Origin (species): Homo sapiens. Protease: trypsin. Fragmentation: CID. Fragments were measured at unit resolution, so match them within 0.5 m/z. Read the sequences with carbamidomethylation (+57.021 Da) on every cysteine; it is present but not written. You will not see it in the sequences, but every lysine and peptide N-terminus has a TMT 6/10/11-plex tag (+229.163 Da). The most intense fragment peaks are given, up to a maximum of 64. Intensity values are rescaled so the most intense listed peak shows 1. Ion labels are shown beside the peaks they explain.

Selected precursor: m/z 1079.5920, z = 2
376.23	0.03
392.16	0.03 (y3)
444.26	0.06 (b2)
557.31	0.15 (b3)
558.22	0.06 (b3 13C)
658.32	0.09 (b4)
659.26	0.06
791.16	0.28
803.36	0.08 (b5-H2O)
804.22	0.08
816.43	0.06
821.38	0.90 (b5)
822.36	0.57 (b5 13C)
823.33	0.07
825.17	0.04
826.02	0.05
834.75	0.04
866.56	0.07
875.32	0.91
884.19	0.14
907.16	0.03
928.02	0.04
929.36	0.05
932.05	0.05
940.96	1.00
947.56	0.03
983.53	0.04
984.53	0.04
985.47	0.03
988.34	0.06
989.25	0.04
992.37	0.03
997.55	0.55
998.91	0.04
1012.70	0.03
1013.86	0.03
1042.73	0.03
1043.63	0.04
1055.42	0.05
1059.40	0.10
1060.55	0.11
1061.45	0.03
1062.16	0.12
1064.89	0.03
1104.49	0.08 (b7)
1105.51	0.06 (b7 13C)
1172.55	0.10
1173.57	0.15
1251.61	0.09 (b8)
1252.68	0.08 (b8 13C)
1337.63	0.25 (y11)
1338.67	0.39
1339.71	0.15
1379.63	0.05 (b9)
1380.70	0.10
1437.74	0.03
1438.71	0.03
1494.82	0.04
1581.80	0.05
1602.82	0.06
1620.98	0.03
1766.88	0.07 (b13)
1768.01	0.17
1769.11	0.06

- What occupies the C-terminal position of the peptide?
  It is phenylalanine (F).

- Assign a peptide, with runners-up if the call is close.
  TIITYPWFQNSSVILF
Probability correct: 99%